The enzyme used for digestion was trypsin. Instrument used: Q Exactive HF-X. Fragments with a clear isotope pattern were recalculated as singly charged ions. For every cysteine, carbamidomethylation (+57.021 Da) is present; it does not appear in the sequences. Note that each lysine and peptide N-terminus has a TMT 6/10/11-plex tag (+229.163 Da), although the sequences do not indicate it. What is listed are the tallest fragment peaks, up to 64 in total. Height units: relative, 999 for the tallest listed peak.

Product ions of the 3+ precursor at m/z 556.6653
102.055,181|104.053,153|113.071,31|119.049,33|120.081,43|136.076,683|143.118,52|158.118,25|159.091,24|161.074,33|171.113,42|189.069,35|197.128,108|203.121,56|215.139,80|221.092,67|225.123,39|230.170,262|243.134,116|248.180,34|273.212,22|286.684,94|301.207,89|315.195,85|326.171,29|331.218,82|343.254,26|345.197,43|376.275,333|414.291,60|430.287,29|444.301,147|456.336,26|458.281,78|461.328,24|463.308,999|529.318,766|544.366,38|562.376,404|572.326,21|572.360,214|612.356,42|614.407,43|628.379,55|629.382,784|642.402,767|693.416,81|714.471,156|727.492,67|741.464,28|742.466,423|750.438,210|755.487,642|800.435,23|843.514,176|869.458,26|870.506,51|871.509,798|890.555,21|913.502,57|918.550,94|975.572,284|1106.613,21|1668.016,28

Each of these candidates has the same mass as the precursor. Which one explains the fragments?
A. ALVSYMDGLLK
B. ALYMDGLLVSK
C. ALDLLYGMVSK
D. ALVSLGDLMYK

C, that is, ALDLLYGMVSK. Matching the b and y ions to the spectrum gives 3 for A, 6 for B, 14 for C and 3 for D.

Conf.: 99%
Peak labels: immonium M (104.053) | immonium Y (136.076) | int GM-CO (161.074) | int GM (189.069) | int YG (221.092) | tag ion (230.170) | a1 (273.212) | b1 (301.207) | y1 (376.275) | b2 (414.291) | y2 (463.308) | b3 (529.318) | y3-H2O (544.366) | y3 (562.376) | a4 (614.407) | b4 (642.402) | y4 (693.416) | a5 (727.492) | y5 (750.438) | b5 (755.487) | a6 (890.555) | y6 (913.502) | b6 (918.550) | b7 (975.572) | b8 (1106.613)